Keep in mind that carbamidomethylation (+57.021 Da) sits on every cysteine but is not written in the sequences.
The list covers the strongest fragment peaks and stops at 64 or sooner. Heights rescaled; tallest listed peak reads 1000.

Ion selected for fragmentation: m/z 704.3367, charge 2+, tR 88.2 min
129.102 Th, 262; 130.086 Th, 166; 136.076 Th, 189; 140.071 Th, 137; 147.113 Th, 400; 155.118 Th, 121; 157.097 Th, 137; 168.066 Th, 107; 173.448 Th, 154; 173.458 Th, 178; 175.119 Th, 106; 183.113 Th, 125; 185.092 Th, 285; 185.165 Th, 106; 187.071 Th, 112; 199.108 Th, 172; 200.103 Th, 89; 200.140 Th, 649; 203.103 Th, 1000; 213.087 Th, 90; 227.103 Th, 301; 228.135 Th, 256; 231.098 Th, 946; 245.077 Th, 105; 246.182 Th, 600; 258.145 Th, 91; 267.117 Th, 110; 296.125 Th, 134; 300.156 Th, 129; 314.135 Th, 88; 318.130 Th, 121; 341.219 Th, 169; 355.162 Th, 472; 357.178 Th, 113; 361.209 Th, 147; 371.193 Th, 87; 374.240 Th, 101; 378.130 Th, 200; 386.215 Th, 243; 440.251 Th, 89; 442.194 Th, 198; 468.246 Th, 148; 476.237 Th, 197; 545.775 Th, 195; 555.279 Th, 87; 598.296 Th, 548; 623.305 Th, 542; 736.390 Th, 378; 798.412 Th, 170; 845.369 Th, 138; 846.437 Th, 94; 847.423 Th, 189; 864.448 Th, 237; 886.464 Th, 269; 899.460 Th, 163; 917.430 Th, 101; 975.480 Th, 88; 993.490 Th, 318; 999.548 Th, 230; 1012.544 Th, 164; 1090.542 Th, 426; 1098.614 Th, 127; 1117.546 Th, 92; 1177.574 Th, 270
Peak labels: {"a2": 203.103, "b2": 231.098, "y2": 246.182, "y5": 623.305, "internal PEQ": 355.162, "y9": 1090.542, "y1": 147.113, "y6": 736.390, "y8": 993.490, "internal PE": 227.103, "internal SP": 185.092, "y10": 1177.574, "y1-H2O": 129.102, "y7": 864.448, "internal FDD": 378.130, "internal SPEQ": 442.194, "y4": 476.237, "y9++": 545.775, "y7-NH3": 847.423, "internal PE-CO": 199.108, "y1-NH3": 130.086, "internal PEQI": 468.246, "y3": 361.209, "internal SP-CO": 157.097, "internal ESP-H2O": 296.125, "b3": 318.130, "y7-H2O": 846.437, "b2-H2O": 213.087, "internal ESP": 314.135, "y8-H2O": 975.480, "internal EQI": 371.193}
Candidate: TESPEQIFDDVK [firm, 99%]
Theoretical neutral mass: 1406.6565 Da; Matched intensity: 61%; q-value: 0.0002; Protein: UDP-N-acetylmuramoyl-L-alanyl-D-glutamate--2,6-diaminopimelate ligase (murE, Q8R635); Taxon: Fusobacterium nucleatum; Precursor neutral mass: 1406.659 Da; Order not shown by the fragments: T1-E2

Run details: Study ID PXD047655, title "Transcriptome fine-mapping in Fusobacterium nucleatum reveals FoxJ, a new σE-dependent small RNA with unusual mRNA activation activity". Sample from Fusobacterium nucleatum subsp. nucleatum ATCC 23726. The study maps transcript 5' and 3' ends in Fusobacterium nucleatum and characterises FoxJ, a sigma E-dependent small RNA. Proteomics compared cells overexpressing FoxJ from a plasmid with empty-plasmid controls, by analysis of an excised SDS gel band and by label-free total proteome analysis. Conditions of this sample: strain: ATCC 23726; material: cells; genome: NZ_CP028109.1. enzyme=trypsin. These are HCD spectra acquired on Orbitrap Fusion.